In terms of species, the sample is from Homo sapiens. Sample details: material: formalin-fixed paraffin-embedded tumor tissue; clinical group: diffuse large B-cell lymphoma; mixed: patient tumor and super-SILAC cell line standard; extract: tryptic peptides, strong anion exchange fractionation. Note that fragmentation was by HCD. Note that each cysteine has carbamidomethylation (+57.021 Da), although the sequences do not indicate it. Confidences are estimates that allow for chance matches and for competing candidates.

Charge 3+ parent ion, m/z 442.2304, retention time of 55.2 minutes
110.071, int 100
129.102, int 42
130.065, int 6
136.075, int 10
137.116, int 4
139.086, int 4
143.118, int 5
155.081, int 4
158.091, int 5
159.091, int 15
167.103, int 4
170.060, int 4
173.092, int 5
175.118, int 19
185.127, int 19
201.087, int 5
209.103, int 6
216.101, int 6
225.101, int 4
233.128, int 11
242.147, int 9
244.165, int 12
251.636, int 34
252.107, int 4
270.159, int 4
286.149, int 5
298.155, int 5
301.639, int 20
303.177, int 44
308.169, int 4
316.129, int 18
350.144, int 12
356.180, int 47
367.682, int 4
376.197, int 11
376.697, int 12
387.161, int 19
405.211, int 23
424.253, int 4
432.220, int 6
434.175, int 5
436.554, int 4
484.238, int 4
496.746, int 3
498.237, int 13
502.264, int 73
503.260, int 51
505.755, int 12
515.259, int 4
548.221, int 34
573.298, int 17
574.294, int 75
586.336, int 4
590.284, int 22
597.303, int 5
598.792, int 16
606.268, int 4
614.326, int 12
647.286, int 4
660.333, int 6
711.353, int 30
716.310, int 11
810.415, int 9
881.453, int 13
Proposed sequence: KWEAVHAAEQR
Reliability: high
Mods: none; Molecular formula: C58H89N19O17; Calculated mass: 1323.6684 Da; Error: +0.7 ppm; Backbone bonds with an ion: 10 of 10
Ion assignments:
110.071	Imm-H
158.091	b2 2+
159.091	Imm-W
173.092	internal EA-CO
175.118	y1
201.087	internal EA
209.103	internal HA
286.149	y2-NH3
298.155	b2-NH3
303.177	y2
308.169	internal AVH
316.129	internal WE
356.180	y6 2+
367.682	b6-NH3 2+
376.197	b6 2+
432.220	y3
436.554	p-NH3 3+
496.746	y9-H2O 2+
498.237	b4-NH3
503.260	y4
505.755	y9 2+
515.259	b4
574.294	y5
586.336	a5
590.284	y10-NH3 2+
597.303	b5-NH3
598.792	y10 2+
614.326	b5
711.353	y6
810.415	y7
881.453	y8